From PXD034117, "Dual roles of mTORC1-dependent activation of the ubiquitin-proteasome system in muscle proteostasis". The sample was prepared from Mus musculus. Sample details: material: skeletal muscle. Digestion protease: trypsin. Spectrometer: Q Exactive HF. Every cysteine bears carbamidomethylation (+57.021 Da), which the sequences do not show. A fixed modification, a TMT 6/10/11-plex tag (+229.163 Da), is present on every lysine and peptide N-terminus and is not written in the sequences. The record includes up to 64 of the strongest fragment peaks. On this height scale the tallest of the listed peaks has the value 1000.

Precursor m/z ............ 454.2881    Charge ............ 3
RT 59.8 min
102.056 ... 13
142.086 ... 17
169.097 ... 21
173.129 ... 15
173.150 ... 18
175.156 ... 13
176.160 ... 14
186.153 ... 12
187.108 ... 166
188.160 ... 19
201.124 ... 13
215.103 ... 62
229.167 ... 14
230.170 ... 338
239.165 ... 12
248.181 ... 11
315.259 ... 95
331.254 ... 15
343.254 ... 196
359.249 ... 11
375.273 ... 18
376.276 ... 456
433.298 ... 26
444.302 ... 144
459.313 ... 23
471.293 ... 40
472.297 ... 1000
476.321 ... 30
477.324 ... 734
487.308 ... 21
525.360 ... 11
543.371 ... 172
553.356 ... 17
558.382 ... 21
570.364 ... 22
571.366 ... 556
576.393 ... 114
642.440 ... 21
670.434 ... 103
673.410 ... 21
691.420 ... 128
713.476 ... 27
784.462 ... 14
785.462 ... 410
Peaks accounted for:
immonium E 102.056
int VT-28 173.129
int VD-28 187.108
int VT 201.124
int VD 215.103
intact tag 230.170
y(2)(2+) 239.165
a(1) 315.259
b(1) 343.254
y(1)-17 359.249
y(1) 376.276
a(2) 444.302
y(2)-18 459.313
b(2) 472.297
y(2) 477.324
a(3) 543.371
b(3)-18 553.356
y(3)-18 558.382
b(3) 571.366
y(3) 576.393
a(4) 642.440
b(4) 670.434
y(4)-18 673.410
y(4) 691.420
b(5) 785.462
Candidates, best first:
1) LEVVDVTK (99%)
Elemental formula: C56[13C]8H111N11[15N]2O18 | Precursor error: +3.3 ppm | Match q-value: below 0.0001 | Protein's organism: Mus musculus | Neutral mass: 1359.842 Da